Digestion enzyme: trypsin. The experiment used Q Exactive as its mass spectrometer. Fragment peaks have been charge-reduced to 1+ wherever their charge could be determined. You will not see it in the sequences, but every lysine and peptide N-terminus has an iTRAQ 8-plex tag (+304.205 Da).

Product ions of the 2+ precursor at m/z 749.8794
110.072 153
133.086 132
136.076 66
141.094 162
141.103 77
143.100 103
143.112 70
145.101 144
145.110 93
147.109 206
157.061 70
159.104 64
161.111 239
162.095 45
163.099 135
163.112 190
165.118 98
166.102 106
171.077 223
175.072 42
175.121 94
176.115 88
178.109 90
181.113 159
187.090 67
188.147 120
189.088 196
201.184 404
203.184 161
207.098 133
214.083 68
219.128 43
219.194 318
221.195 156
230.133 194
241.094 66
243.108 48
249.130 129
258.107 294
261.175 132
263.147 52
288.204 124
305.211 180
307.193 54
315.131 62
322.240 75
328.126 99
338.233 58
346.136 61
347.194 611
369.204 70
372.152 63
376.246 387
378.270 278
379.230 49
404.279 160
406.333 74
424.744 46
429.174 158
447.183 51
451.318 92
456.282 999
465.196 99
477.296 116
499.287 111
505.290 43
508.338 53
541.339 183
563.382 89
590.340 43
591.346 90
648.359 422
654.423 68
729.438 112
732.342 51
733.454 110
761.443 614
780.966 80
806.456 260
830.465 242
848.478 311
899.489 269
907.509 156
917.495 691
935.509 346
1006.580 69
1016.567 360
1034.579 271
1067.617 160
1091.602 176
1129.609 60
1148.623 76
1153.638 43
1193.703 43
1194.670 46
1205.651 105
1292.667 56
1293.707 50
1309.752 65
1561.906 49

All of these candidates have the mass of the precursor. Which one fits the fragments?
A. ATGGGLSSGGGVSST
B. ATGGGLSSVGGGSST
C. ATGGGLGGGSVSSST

Choice B (ATGGGLSSVGGGSST).

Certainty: 0.99
Peaks accounted for:
ion	m/z
y2	207.098
y6	465.196
b1	376.246
b2	477.296
b4	591.346
b5	648.359
b6	761.443
b7	848.478
b8	935.509
b9	1034.579
b10	1091.602
b11	1148.623
b12	1205.651
b13	1292.667
y2-H2O	189.088
y6-H2O	447.183
b7-H2O	830.465
b8-H2O	917.495
b9-H2O	1016.567
a6	733.454
a8	907.509
a9	1006.580
tag ion	305.211